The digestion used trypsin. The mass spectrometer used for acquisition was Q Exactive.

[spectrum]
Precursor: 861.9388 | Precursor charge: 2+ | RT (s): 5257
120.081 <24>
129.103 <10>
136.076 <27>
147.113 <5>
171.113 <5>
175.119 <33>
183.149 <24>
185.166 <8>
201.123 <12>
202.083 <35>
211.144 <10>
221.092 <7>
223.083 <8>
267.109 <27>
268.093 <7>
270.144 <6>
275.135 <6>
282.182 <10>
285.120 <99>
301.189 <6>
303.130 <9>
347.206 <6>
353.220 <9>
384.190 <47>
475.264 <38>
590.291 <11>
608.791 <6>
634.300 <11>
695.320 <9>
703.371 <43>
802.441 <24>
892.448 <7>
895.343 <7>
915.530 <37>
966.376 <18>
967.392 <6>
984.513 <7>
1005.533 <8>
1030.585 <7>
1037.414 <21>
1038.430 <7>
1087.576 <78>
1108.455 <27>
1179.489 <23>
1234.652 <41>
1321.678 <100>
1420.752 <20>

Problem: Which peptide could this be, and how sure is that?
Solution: {"NSTVSFGDLVLDQTAR": "secure"}

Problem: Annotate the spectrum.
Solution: y1 175.119, y3 347.206, y4 475.264, y5 590.291, y6 703.371, y7 802.441, y8 915.530, y10 1087.576, y11 1234.652, y12 1321.678, y13 1420.752, b2 202.083, b3 303.130, b3-H2O 285.120, b4-H2O 384.190, a3 275.135, internal TV 201.123, F immonium 120.081

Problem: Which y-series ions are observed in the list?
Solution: y1, y3, y4, y5, y6, y7, y8, y10, y11, y12 and y13.

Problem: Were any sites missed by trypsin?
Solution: No.